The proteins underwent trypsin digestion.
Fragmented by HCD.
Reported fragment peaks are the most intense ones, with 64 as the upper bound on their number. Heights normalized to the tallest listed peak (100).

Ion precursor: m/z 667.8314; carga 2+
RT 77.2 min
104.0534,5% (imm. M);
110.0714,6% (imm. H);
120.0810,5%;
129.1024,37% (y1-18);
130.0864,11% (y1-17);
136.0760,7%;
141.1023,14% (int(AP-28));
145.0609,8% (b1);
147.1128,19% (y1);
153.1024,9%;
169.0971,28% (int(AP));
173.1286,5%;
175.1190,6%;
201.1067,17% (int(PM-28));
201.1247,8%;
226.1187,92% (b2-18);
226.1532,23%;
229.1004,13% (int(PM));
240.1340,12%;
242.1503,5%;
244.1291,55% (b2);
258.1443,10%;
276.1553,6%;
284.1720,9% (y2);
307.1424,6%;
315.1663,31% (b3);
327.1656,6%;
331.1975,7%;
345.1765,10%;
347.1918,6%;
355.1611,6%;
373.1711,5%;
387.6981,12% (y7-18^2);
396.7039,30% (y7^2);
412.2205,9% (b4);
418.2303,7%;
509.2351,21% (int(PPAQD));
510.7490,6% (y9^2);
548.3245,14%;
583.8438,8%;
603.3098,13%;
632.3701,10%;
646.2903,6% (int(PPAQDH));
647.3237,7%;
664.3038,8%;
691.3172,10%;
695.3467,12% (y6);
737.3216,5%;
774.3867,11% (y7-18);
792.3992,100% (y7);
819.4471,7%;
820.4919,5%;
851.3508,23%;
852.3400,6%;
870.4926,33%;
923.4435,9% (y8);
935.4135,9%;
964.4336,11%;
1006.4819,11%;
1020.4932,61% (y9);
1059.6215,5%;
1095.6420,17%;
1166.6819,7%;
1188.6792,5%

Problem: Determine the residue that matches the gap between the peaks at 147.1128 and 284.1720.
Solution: The difference is 137.0592, which corresponds to histidine (H), residue mass 137.0589.

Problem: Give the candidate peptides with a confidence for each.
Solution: (carb)-TVAPMPPAQDHK 0.99

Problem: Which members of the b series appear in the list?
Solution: b1, b2, b3 and b4.

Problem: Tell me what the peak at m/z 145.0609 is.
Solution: What appears at m/z 145.0609 is b1, namely the first residue (T), charge 1+.